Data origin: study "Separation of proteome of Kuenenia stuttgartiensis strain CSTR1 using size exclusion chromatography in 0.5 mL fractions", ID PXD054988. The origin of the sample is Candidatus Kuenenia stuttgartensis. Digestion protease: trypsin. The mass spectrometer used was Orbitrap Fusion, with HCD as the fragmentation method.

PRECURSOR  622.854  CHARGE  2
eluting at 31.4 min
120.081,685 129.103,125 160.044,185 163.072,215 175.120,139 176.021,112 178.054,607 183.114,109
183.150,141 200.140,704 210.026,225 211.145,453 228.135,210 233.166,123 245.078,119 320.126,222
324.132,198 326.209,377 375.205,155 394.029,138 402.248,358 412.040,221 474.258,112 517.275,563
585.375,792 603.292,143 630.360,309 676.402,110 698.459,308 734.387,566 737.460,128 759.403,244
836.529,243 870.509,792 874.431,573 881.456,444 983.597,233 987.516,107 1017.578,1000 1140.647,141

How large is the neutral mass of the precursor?
1243.693 Da, the result of (m/z minus 1.00728) times 2.

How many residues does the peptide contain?
10 residues.

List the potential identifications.
NLFD[Carbamidomethyl]LPLTVR (confidence 90%)

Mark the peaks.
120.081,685[imm F] 129.103,125[n/a] 160.044,185[n/a] 163.072,215[n/a] 175.120,139[y1+] 176.021,112[n/a] 178.054,607[n/a] 183.114,109[n/a]
183.150,141[n/a] 200.140,704[a2+] 210.026,225[n/a] 211.145,453[n/a] 228.135,210[b2+] 233.166,123[n/a] 245.078,119[n/a] 320.126,222[n/a]
324.132,198[n/a] 326.209,377[n/a] 375.205,155[b3+] 394.029,138[n/a] 402.248,358[n/a] 412.040,221[n/a] 474.258,112[n/a] 517.275,563[n/a]
585.375,792[y5+] 603.292,143[n/a] 630.360,309[n/a] 676.402,110[n/a] 698.459,308[y6+] 734.387,566[n/a] 737.460,128[n/a] 759.403,244[n/a]
836.529,243[n/a] 870.509,792[y7+] 874.431,573[n/a] 881.456,444[n/a] 983.597,233[n/a] 987.516,107[n/a] 1017.578,1000[y8+] 1140.647,141[n/a]